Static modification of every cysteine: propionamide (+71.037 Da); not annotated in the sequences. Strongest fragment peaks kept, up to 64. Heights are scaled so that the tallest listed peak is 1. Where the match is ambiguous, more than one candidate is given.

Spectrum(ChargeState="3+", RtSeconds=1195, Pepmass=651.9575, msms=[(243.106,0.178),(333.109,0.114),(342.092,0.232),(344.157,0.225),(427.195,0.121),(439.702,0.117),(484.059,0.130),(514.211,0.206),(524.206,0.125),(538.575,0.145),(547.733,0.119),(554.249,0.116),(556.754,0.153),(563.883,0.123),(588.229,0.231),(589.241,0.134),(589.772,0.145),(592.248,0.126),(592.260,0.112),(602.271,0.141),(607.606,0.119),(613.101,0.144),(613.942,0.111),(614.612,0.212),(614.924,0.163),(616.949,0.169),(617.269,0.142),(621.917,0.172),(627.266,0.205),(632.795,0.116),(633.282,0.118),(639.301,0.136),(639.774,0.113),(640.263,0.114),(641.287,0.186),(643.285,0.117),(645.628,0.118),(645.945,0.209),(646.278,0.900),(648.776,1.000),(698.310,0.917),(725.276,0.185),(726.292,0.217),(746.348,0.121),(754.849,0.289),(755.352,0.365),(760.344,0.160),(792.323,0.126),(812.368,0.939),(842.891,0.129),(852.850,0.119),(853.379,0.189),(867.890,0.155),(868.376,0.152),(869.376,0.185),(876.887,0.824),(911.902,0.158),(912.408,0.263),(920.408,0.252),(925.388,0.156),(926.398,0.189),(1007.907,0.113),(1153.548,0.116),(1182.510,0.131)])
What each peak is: y2 243.106, y3 344.157, y5 588.229, y6 725.276, y7 853.379, y7(2+) 427.195, y10 1182.510, y11(2+) 648.776, y12(2+) 698.310, y13(2+) 754.849, y14(2+) 812.368, y15(2+) 876.887, y16(2+) 920.408, y16(3+) 613.942, y9-NH3(2+) 547.733, y11-H2O(2+) 639.774, y11-NH3(2+) 640.263, y13-NH3(2+) 746.348, y15-H2O(2+) 867.890, y15-NH3(2+) 868.376, y16-NH3(2+) 911.902, b6-NH3 641.287, prec-H2O(3+) 645.945, prec-NH3(3+) 646.278, y13(2+) iso1 755.352, y16-NH3(2+) iso1 912.408
First choice: NSEDLVNAEEKHDETHS, 99%
Mods: none | Calculated mass: 1952.8348 Da | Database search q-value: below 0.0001 | Protein's organism: Homo sapiens

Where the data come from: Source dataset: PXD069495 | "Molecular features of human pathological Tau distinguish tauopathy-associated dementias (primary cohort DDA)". The sample is from Homo sapiens. Conditions of this sample: material: cerebral cortex; clinical group: chronic traumatic encephalopathy; extract: sarkosyl-insoluble fraction. Digestion: trypsin. The instrument used was timsTOF Pro.